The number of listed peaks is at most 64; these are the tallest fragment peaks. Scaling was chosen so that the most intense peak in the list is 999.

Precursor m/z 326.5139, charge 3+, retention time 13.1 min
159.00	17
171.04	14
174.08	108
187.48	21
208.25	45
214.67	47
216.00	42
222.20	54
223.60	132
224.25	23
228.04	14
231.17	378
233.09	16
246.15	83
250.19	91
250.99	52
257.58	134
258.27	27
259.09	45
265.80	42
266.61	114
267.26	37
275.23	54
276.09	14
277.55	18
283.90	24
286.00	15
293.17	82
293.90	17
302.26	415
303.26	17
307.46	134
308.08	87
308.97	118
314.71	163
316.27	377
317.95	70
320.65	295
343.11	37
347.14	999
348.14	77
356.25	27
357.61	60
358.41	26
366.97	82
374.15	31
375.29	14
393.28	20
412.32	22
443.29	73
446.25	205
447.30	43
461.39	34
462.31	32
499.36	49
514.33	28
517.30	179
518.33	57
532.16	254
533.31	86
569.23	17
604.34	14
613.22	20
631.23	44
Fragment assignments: 246.15 y2 +AR; 347.14 y3 +T; 174.08 y3++; 446.25 y4 +V; 223.60 y4++; 517.30 y5 +A; 259.09 y5++; 604.34 y6 +S; 374.15 b3 +HHV; 231.17 b4++ +S; 532.16 b5 +A; 266.61 b5++; 631.23 b6 +V; 316.27 b6++; 366.97 b7++ +T; 250.19 y5-H2O++; 257.58 b5-H2O++; 320.65 p-H2O+++; 447.30 y4 isotope; 518.33 y5 isotope; 533.31 b5 isotope
Top candidate: HHVSAVTAR
ID confidence: 99%
Chemical formula: C41H68N16O12
Precursor error: -0.4 ppm
Protein match: Protein zwilch homolog (Zwilch, Q8R060)
Observed mass: 976.520 Da
Residues the ladder does not order: H1-V3, A8-R9

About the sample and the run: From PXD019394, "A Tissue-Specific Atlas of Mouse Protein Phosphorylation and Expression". The sample was taken from Mus musculus. Part of a tissue atlas of mouse protein expression and phosphorylation across nine tissues. These runs hold brain protein expression profiled by GeLC-MS, with 12 gel slices, and testis phosphoproteome profiled by SCX fractionation and IMAC enrichment, with 12 fractions each injected twice. Experimental condition: run type: fraction series; material: testis; extract: phosphopeptides, SCX-IMAC enrichment; fraction: 3. Proteins were digested with trypsin. Spectra were recorded on LTQ Orbitrap using CID fragmentation. Expect fragment mass errors of up to 0.5 m/z.